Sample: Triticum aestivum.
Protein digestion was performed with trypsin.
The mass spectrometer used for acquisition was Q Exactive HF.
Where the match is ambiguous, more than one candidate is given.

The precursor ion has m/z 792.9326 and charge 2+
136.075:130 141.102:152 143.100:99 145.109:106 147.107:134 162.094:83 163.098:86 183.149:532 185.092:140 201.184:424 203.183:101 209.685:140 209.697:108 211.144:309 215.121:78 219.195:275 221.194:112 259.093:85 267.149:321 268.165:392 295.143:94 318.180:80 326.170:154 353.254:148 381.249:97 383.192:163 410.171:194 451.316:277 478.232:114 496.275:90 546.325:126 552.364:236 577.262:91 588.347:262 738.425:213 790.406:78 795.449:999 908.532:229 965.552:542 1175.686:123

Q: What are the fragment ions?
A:
  451.32 y1
  552.36 y2
  738.43 y4
  795.45 y5
  908.53 y6
  965.55 y7
  1175.69 y9
  588.35 y9^2
  295.14 b2
  410.17 b3
  790.41 b7
  267.15 a2
  183.15 PL-CO internal
  211.14 PL internal
  268.17 PLG internal
  326.17 DPL internal
  381.25 PLGL internal
  383.19 DPLG internal

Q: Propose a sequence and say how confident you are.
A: FFDPLGLGGETK[iTRAQ8plex] - 0.99

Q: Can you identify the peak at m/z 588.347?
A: mz=588.347; ion=y9^2; description=the last 9 residues (PLGLGGETK), charge 2+

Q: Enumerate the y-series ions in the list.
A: y1, y2, y4, y5, y6, y7 and y9.